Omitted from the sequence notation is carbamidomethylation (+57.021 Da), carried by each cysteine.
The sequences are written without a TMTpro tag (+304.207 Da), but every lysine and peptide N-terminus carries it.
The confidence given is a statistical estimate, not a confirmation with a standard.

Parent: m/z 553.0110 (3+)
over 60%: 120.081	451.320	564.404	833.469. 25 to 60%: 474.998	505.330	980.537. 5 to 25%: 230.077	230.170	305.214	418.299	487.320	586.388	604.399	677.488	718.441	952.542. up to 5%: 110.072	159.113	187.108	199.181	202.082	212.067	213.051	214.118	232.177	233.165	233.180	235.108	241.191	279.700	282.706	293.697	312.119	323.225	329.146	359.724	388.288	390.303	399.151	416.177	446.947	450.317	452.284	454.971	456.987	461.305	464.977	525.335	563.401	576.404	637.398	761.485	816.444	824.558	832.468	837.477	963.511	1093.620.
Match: LSVNDFIIK [0.99]
Mods: only the fixed ones | Molecular formula: C65[13C]14H131N13[15N]4O20 | Theoretical neutral mass: 1656.0107 Da | Share of listed intensity explained: 84% | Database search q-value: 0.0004 | Protein's organism: Python bivittatus | Precursor neutral mass: 1656.011 Da
Ions assigned: b(5) at 833.469, F immonium at 120.081, y(2) at 564.404, y(1) at 451.320, b(6) at 980.537, b(2) at 505.330, b(3) at 604.399, b(1) at 418.299, y(3) at 677.488, internal ND at 230.077, b(4) at 718.441, a(6) at 952.542, b(2)-H2O at 487.320, tag ion at 305.214, b(3)-H2O at 586.388, a(1) at 390.303, a(3) at 576.404, b(7) at 1093.620, internal VND at 329.146, internal VN at 214.118, internal ND-CO at 202.082, b(5)-NH3 at 816.444, y(2)(2+) at 282.706, b(6)-NH3 at 963.511, y(4) at 824.558, internal SVND at 416.177, internal SV at 187.108, internal SV-CO at 159.113

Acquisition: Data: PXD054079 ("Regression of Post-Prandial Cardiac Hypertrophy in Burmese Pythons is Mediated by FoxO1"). Source organism: Python bivittatus. Recorded for this sample: material: heart ventricle tissue; mixed: pooled feeding timepoints (TMT multiplex). The sample was digested using trypsin. Recorded on Q Exactive HF-X. Fragment peaks have been charge-reduced to 1+ wherever their charge could be determined.